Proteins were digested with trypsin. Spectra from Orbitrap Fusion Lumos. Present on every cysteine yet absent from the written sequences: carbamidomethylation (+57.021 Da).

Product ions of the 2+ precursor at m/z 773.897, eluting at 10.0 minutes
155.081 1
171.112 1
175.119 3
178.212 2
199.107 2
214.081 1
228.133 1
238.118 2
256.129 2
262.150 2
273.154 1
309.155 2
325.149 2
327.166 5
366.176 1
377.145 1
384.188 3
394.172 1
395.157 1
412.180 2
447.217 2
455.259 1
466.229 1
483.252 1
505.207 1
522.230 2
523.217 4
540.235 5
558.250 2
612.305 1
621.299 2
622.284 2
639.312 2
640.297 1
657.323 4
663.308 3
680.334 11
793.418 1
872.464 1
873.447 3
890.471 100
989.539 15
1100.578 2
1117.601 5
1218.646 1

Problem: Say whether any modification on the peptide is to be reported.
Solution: None to report.

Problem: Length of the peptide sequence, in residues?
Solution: A total of 15 residues.

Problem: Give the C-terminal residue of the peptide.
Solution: That is arginine (R).

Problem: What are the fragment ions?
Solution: 155.081: int(GP), 171.112: int(PT-CO), 175.119: y1, 199.107: int(PT), 214.081: b3-H2O, 228.133: int(QV), 238.118: int(GPT-H2O), 256.129: int(GPT), 309.155: int(PTQ-H2O), 327.166: int(PTQ), 384.188: int(GPTQ), 412.180: b5-H2O, 540.235: b6-H2O, 558.250: b6, 639.312: b7-H2O, 640.297: b7-NH3, 657.323: b7, 663.308: y6-NH3, 680.334: y6, 793.418: y7, 872.464: y8-H2O, 873.447: y8-NH3, 890.471: y8, 989.539: y9, 1100.578: y10-NH3, 1117.601: y10, 1218.646: y11

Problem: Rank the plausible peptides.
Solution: SSGPTQVPLPSSSFR [secure]

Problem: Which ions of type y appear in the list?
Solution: y1, y6, y7, y8, y9, y10 and y11.

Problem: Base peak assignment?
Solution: For m/z 890.471, the assignment is y8: the last 8 residues (PLPSSSFR), charge 1+.

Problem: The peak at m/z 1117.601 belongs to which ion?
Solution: m/z 1117.601 represents y10, namely the last 10 residues (QVPLPSSSFR), charge 1+.